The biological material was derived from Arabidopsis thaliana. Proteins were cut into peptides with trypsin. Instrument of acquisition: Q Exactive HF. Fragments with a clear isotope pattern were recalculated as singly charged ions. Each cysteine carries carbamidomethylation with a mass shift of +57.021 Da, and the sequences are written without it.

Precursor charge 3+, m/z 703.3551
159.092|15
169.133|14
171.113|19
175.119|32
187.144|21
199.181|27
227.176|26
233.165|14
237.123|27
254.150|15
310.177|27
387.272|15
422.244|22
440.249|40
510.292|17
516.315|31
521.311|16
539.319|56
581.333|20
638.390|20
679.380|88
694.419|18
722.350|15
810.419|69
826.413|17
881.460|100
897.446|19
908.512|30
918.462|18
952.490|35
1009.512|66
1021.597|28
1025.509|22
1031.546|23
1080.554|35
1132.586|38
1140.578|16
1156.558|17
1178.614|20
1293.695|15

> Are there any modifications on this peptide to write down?
Yes. What should be reported: oxidation on M11.

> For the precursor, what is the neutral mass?
2107.043 Da, from (m/z − 1.00728) × 3.

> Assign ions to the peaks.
{"internal VA": 171.11, "y1": 175.12, "internal GPV": 254.15, "y3": 387.27, "b5-H2O": 422.24, "b5": 440.25, "y4": 516.32, "b6-H2O": 521.31, "b6": 539.32, "internal PVVVAD": 581.33, "b7": 638.39, "y5": 679.38, "y6": 810.42, "y8": 952.49, "y9": 1009.51, "y10": 1080.55, "b13": 1156.56}

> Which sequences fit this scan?
VSGPVVVADGM(ox)AGAAMYELVR (confident, 99%)